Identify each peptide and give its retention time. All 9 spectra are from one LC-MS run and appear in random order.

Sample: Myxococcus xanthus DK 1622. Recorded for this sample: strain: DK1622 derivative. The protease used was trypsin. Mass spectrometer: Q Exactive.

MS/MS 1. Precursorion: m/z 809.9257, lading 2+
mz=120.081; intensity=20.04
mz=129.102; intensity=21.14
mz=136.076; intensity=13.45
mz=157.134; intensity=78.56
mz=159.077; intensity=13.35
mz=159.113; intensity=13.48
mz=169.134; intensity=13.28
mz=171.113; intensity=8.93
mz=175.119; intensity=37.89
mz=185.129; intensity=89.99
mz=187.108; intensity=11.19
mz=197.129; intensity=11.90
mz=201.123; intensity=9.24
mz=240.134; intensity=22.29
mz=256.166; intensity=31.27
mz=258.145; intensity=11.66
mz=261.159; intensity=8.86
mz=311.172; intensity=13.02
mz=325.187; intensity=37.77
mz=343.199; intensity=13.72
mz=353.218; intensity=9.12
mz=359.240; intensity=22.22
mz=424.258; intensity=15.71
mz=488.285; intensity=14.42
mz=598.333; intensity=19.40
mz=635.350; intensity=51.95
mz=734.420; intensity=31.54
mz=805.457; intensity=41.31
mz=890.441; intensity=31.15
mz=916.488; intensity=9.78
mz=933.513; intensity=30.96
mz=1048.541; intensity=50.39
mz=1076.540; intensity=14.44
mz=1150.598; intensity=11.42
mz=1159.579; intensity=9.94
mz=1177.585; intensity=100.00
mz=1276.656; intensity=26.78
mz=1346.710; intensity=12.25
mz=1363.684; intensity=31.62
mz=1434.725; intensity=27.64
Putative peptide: AIASVEDQAVFEAIR
Posterior probability: 0.99
Identified fragments: 175.12: y1; 359.24: y3; 488.29: y4; 635.35: y5; 734.42: y6; 805.46: y7; 933.51: y8; 1048.54: y9; 1177.59: y10; 1276.66: y11; 1363.68: y12; 1434.73: y13; 185.13: b2; 256.17: b3; 343.20: b4; 916.49: y8-NH3; 1159.58: y10-H2O; 325.19: b4-H2O; 424.26: b5-H2O; 157.13: a2; 159.08: AS internal; 159.11: SV-CO internal; 171.11: AV internal; 187.11: SV internal; 240.13: ASV-H2O internal; 258.15: ASV internal; 120.08: F immonium
RT: 73.0 min

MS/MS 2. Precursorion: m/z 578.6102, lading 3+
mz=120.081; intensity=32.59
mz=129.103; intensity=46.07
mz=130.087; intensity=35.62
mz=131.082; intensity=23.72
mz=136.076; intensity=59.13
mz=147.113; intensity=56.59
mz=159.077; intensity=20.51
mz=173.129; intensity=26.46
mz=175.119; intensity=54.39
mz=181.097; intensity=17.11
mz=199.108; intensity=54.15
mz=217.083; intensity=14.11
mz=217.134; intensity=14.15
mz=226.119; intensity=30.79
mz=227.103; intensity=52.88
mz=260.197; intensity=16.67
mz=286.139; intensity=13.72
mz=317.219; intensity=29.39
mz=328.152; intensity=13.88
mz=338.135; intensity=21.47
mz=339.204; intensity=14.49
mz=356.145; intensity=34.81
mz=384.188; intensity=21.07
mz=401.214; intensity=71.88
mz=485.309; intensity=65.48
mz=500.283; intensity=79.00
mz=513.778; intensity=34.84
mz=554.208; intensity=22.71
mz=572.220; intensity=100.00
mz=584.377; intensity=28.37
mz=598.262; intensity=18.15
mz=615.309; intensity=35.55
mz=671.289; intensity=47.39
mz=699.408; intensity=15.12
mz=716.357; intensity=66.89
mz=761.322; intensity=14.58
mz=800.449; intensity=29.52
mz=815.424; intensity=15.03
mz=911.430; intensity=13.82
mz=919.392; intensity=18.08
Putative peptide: GTPEHAYYVTDVPER
Posterior probability: 0.99
Identified fragments: 175.12: y1; 401.21: y3; 500.28: y4; 615.31: y5; 716.36: y6; 815.42: y7; 159.08: b2; 919.39: b8; 384.19: y3-NH3; 131.08: a2; 328.15: TPE internal; 598.26: PEHAY internal; 761.32: PEHAYY internal; 136.08: Y immonium
RT: 35.3 min

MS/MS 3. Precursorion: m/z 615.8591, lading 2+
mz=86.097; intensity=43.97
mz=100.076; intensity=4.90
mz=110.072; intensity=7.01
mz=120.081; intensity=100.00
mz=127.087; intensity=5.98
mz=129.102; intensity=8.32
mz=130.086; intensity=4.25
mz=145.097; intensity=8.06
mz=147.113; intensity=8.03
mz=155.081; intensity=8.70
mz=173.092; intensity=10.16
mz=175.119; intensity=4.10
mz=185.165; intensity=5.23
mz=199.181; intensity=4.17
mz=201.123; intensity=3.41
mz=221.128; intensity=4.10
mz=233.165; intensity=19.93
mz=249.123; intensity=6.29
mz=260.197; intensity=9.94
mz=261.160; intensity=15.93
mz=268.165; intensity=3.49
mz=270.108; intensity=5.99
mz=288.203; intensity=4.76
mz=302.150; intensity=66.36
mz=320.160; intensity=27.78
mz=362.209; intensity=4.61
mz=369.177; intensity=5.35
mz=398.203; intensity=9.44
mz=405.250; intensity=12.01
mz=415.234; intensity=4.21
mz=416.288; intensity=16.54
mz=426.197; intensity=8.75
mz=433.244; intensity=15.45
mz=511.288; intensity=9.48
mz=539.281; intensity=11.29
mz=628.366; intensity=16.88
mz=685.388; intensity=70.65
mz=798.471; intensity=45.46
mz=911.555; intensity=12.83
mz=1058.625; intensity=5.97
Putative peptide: ATFLIGPDGVLK
Posterior probability: 0.99
Identified fragments: 147.11: y1; 260.20: y2; 416.29: y4; 628.37: y6; 685.39: y7; 798.47: y8; 911.56: y9; 1058.63: y10; 173.09: b2; 320.16: b3; 433.24: b4; 129.10: y1-H2O; 130.09: y1-NH3; 155.08: b2-H2O; 302.15: b3-H2O; 415.23: b4-H2O; 145.10: a2; 405.25: a4; 221.13: TF-CO internal; 233.17: FL-CO internal; 249.12: TF internal; 261.16: FL internal; 268.17: IGP internal; 270.11: GPD internal; 362.21: TFL internal; 369.18: PDGV internal; 86.10: L/I immonium; 120.08: F immonium
RT: 77.7 min

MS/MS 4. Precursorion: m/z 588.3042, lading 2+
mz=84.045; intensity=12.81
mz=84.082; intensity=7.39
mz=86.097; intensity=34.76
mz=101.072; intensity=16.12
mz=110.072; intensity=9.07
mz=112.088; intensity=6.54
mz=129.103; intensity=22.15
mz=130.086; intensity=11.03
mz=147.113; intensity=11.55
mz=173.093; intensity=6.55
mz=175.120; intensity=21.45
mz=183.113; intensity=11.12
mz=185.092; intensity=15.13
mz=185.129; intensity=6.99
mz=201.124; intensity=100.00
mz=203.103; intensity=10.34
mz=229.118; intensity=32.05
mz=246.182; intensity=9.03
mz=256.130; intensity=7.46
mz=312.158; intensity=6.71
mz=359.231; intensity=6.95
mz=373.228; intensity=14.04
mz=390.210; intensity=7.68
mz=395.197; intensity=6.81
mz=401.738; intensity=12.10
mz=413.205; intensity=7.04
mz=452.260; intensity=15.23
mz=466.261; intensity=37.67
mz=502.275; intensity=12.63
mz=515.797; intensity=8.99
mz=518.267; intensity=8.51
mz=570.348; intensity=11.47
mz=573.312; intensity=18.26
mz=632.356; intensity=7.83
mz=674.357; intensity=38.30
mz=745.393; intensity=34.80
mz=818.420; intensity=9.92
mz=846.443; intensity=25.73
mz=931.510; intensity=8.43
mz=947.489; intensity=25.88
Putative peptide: DITTATAQQAR
Posterior probability: 0.99
Identified fragments: 175.12: y1; 502.28: y4; 573.31: y5; 674.36: y6; 745.39: y7; 846.44: y8; 947.49: y9; 229.12: b2; 312.16: b3-H2O; 413.21: b4-H2O; 201.12: a2; 173.09: TA internal; 185.09: TT-H2O internal; 203.10: TT internal; 84.05: Q-NH3 immonium; 86.10: L/I immonium; 101.07: Q immonium; 112.09: R-NH3 immonium
RT: 17.9 min

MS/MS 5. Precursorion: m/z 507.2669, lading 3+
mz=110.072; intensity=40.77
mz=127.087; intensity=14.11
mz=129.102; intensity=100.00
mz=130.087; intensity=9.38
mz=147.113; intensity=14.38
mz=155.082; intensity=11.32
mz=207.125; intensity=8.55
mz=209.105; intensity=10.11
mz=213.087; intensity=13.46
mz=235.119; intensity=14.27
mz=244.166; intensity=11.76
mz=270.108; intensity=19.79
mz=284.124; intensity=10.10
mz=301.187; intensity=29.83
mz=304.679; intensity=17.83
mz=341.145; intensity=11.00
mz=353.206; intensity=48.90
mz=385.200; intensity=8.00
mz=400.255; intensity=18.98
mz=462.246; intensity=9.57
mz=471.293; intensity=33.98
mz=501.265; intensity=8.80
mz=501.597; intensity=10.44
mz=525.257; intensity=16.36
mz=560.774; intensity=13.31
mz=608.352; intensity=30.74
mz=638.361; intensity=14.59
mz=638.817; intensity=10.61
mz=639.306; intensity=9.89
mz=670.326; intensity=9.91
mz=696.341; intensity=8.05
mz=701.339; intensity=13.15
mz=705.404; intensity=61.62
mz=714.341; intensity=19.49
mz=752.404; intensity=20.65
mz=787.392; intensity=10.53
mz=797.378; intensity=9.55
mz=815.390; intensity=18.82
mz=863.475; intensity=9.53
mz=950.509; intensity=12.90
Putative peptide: KGPDATSGTPHAVGPK
Posterior probability: 0.99
Identified fragments: 147.11: y1; 244.17: y2; 301.19: y3; 400.26: y4; 471.29: y5; 608.35: y6; 304.68: y6²⁺; 705.40: y7; 353.21: y7²⁺; 863.48: y9; 950.51: y10; 714.34: b8; 815.39: b9; 525.26: b11²⁺; 560.77: b12²⁺; 638.82: b14²⁺; 129.10: y1-H2O; 130.09: y1-NH3; 639.31: b7-H2O; 797.38: b9-H2O; 787.39: a9; 501.27: p-H2O³⁺; 501.60: p-NH3³⁺; 127.09: GP-CO internal; 155.08: GP internal; 207.13: PH-CO internal; 209.11: HA internal; 213.09: PD internal; 235.12: PH internal; 270.11: GPD internal; 284.12: PDA internal; 341.15: GPDA internal; 462.25: PHAVG internal; 110.07: H immonium
RT: 10.4 min

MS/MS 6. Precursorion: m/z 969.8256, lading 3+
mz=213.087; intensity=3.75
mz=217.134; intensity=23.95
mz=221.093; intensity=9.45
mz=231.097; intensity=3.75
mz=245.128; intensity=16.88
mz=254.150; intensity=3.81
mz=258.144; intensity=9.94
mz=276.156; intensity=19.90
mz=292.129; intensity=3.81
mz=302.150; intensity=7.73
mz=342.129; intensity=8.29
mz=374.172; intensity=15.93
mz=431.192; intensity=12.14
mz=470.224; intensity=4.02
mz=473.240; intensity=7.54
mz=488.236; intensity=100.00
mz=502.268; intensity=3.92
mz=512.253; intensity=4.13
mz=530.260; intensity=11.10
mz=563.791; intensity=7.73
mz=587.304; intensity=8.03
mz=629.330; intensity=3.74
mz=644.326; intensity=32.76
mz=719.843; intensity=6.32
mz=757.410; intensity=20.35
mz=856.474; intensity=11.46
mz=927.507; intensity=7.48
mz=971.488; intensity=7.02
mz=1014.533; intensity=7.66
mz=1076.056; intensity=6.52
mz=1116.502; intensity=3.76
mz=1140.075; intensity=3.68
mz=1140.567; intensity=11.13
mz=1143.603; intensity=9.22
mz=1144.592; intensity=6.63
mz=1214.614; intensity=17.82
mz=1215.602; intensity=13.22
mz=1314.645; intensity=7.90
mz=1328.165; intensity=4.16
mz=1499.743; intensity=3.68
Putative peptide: VGPFEVESALLEHDAVAESAVIGVPDEK
Posterior probability: 0.99
Identified fragments: 276.16: y2; 488.24: y4; 587.30: y5; 644.33: y6; 757.41: y7; 856.47: y8; 927.51: y9; 1143.60: y11; 1214.61: y12; 1499.74: y15; 1140.08: y22²⁺; 254.15: b3; 530.26: b5; 629.33: b6; 258.14: y2-H2O; 470.22: y4-H2O; 563.79: y11-NH3²⁺; 512.25: b5-H2O; 502.27: a5; 213.09: PD internal; 217.13: PF-CO internal; 245.13: PF internal; 302.15: GPF internal; 342.13: PDE internal; 374.17: PFE internal; 431.19: GPFE internal; 473.24: PFEV internal
RT: 99.6 min

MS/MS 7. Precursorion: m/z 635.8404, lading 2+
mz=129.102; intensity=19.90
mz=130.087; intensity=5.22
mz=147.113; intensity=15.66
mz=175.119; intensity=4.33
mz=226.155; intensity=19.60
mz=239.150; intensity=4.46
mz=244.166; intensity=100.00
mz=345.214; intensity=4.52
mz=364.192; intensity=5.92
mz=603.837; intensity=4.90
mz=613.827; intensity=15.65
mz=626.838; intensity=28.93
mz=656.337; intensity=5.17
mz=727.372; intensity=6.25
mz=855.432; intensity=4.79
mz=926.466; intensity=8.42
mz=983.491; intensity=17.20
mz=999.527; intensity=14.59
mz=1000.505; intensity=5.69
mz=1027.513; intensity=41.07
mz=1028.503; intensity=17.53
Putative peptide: VRAEAEAQATPK
Posterior probability: 0.99
Identified fragments: 147.11: y1; 244.17: y2; 345.21: y3; 656.34: b6; 727.37: b7; 364.19: b7²⁺; 855.43: b8; 926.47: b9; 1027.51: b10; 129.10: y1-H2O; 130.09: y1-NH3; 226.16: y2-H2O; 239.15: b2-NH3; 999.53: a10; 626.84: p-H2O²⁺
RT: 8.4 min

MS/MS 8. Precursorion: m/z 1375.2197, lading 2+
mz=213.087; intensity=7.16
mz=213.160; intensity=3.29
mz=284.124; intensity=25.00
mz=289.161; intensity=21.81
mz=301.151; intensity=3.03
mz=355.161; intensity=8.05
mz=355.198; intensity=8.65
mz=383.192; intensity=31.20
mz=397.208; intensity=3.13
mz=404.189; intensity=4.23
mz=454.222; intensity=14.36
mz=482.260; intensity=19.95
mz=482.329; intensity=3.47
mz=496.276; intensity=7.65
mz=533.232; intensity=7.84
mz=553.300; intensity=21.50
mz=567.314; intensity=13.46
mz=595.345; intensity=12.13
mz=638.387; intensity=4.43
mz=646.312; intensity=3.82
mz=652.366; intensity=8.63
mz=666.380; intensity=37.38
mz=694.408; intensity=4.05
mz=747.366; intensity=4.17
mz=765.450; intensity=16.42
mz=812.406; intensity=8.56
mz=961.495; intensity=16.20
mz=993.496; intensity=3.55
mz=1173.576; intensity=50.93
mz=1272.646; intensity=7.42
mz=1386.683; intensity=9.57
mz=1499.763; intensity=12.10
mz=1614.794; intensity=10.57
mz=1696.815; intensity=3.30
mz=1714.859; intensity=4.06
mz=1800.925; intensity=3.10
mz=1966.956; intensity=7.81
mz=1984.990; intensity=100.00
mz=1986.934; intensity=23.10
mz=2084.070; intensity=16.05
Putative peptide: LVAPDAVVPSSVDLNVPDTLTLEDGGR
Posterior probability: 0.99
Identified fragments: 289.16: y3; 404.19: y4; 533.23: y5; 646.31: y6; 747.37: y7; 961.50: y9; 1173.58: y11; 1272.65: y12; 1386.68: y13; 1499.76: y14; 1614.79: y15; 1984.99: y19; 2084.07: y20; 213.16: b2; 496.28: b5; 567.31: b6; 666.38: b7; 765.45: b8; 1966.96: y19-H2O; 638.39: a7; 213.09: PD internal; 284.12: APD internal; 355.16: APDA internal; 383.19: VAPD internal; 482.26: PDAVV internal
RT: 95.3 min

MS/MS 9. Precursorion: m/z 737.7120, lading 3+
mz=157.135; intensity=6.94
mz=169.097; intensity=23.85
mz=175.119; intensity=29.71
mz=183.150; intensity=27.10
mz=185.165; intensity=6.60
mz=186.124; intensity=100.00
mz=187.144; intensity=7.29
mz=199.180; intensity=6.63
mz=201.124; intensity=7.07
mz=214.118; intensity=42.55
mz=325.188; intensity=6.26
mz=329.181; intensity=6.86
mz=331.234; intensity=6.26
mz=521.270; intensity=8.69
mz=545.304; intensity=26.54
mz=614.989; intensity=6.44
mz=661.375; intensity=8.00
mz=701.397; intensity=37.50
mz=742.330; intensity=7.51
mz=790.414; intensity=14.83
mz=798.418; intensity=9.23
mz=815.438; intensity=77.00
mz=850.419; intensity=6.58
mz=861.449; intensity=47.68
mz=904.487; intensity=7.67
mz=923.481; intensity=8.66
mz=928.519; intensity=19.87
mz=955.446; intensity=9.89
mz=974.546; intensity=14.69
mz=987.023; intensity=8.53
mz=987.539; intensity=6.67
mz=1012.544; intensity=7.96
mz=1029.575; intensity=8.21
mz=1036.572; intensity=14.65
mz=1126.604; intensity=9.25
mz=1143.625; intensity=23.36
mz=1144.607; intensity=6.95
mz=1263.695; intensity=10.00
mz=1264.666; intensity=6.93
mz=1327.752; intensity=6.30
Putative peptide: NVSDPLEEALNTLNGVEQLR
Posterior probability: 0.99
Identified fragments: 175.12: y1; 545.30: y4; 701.40: y6; 815.44: y7; 928.52: y8; 1029.58: y9; 1143.63: y10; 1327.75: y12; 214.12: b2; 955.45: b9; 798.42: y7-NH3; 1012.54: y9-NH3; 1126.60: y10-NH3; 186.12: a2; 329.18: LNT internal
RT: 115.8 min